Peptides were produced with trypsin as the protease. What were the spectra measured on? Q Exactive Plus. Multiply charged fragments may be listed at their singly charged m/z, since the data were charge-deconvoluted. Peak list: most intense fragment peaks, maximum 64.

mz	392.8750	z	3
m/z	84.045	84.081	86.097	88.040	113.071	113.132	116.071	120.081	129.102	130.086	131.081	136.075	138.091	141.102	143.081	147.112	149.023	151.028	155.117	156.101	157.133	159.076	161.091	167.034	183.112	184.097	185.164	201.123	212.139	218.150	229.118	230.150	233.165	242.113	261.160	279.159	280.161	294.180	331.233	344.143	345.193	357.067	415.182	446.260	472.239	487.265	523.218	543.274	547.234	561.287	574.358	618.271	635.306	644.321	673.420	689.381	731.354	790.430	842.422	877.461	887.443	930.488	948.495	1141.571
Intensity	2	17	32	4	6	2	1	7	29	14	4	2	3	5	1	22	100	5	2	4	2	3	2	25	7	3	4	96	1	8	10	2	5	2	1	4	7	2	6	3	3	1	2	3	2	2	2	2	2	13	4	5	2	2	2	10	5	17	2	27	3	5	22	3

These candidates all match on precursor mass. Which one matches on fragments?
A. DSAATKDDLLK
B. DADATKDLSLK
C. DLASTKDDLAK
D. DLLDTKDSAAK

C fits best.

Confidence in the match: 99%
Matched peaks: 147.112 y1, 218.150 y2, 331.233 y3, 446.260 y4, 561.287 y5, 689.381 y6, 345.193 y6 2+, 790.430 y7, 877.461 y8, 948.495 y9, 229.118 b2, 731.354 b7, 129.102 y1-H2O, 130.086 y1-NH3, 543.274 y5-H2O, 930.488 y9-H2O, 415.182 b8-NH3 2+, 88.040 a1, 201.123 a2, 131.081 AS-CO internal, 159.076 AS internal, 212.139 TK-H2O internal, 230.150 TK internal, 344.143 DDL internal, 472.239 KDDL internal, 84.081 immonium K-NH3, 86.097 immonium L/I